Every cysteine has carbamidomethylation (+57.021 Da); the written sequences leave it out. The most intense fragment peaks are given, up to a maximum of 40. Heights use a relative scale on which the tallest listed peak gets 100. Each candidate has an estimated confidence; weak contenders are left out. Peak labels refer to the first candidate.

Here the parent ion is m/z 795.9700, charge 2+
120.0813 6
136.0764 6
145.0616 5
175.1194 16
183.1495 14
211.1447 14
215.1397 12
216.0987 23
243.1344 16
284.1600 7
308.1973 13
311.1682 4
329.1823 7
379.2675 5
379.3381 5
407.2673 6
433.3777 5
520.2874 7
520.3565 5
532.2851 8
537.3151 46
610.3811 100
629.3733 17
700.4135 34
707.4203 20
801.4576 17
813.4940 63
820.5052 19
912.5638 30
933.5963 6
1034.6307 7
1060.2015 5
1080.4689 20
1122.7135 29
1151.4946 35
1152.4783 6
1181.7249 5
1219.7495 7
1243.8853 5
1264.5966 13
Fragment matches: y1 at 175.12, internal PL-CO at 183.15, internal PL at 211.14, a2 at 215.14, b2 at 243.13, internal PPL at 308.20, internal PPLV at 407.27, y12++ at 610.38, y6 at 629.37, y7 at 700.41, y8 at 813.49, y9 at 912.56, y12 at 1219.75
Suggested sequence: LEEPPLVLAAANVVR
Est. probability: 90%
Other possibilities: -
Theoretical neutral mass: 1589.9141 Da | Precursor mass error: +7.1 ppm | Intensity explained: 51% | Cleavages seen: 7 of 14 | Residues the ladder does not order: L1-E2, P4-L6, A10-V14

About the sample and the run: Source species: Homo sapiens. MS/MS fragmentation: HCD.